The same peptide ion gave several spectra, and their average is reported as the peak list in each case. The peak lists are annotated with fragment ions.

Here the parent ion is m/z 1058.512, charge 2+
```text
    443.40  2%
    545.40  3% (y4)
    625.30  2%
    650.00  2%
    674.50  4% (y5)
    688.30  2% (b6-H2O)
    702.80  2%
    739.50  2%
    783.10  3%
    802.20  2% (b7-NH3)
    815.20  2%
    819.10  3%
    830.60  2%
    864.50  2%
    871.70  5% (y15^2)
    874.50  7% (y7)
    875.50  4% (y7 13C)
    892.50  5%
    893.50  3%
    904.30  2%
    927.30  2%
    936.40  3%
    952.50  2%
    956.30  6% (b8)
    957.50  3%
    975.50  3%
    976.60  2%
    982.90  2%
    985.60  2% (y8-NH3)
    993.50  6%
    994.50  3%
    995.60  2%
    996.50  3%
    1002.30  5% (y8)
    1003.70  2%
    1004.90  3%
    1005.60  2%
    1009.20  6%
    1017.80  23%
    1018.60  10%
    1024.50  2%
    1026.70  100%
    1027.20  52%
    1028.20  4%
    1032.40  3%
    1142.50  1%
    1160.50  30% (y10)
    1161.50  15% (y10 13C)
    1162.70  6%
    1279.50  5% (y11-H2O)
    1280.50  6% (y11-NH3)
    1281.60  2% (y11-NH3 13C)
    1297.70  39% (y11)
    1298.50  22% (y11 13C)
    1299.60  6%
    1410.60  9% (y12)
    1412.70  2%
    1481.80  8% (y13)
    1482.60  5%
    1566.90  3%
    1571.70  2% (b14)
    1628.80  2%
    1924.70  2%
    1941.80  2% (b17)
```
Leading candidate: MNELM[Oxidation]ALHTGQSLEQIER
Assignment confidence: 98%
Calculated mass: 2115.0089 Da | Protein match: ATP-dependent Clp protease proteolytic subunit (clpP, P0A6G7) | Protein's organism: Escherichia coli | Residues the ladder does not order: M1-E3, L4-M5, T9-G10, S12-L13, Q15-E17

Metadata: The sample was obtained from Escherichia coli. Spectra were acquired by CID fragmentation. Expect fragment mass errors of up to 0.5 m/z.